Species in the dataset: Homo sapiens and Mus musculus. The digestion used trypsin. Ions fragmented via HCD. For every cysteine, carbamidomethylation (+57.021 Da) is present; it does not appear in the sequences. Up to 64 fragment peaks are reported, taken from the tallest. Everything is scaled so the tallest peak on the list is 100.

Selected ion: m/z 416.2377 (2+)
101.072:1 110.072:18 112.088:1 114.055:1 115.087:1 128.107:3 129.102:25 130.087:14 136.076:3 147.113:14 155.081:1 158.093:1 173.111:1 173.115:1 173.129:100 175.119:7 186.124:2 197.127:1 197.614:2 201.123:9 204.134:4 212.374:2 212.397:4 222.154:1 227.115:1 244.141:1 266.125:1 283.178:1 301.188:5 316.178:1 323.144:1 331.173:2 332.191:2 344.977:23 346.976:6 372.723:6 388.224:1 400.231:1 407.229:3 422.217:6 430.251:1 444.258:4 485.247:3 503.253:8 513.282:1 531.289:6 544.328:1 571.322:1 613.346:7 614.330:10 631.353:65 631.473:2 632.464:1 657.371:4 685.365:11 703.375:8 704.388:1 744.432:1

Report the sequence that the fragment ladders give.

The 2+ precursor at m/z 416.2377 corresponds to a neutral mass of 830.461 Da.

Reading from the C-terminal end, the y series starts at water plus a proton (19.018):
y1 147.113: +128.095 = K
y2 204.134: +57.021 = G
y3 301.188: +97.054 = P
y4 388.224: +87.036 = S
y6 631.353: +243.129 = maybe D + K, or R + S; order not shown
y7 744.432: +113.079 = L/I
Delta (MH+ - last y): 87.04 = S

b series | from N-terminus | start H+ (1.007):
b2 201.123: +200.116 = maybe L/I + S, or T + V; order not shown
b4 444.258: +243.135 = maybe D + K, or R + S; order not shown
b5 531.289: +87.031 = S
b7 685.365: +154.076 = maybe G + P; order not shown
Last b ion to MH+ minus water: 128.09 = K

The steps fix SL<gap 243.135>SPGK, where a mass stands for residues that they leave open. L is written for L/I.

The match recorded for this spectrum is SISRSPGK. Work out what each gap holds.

243.135 = SR (calculated 243.133)
Total: 830.461 Da calculated, 830.461 Da from the precursor.

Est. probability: 99%
Fragment ions: 112.09 = R-NH3 immonium; 129.10 = y1-H2O; 130.09 = y1-NH3; 147.11 = y1; 155.08 = PG internal; 173.13 = a2; 186.12 = y2-H2O; 201.12 = b2; 204.13 = y2; 244.14 = SR internal; 283.18 = y3-H2O; 301.19 = y3; 316.18 = y6(2+); 331.17 = SRS internal; 372.72 = y7(2+); 388.22 = y4; 407.23 = parent-H2O(2+); 444.26 = b4; 513.28 = b5-H2O; 531.29 = b5; 613.35 = y6-H2O; 614.33 = y6-NH3; 631.35 = y6; 657.37 = a7; 685.37 = b7; 744.43 = y7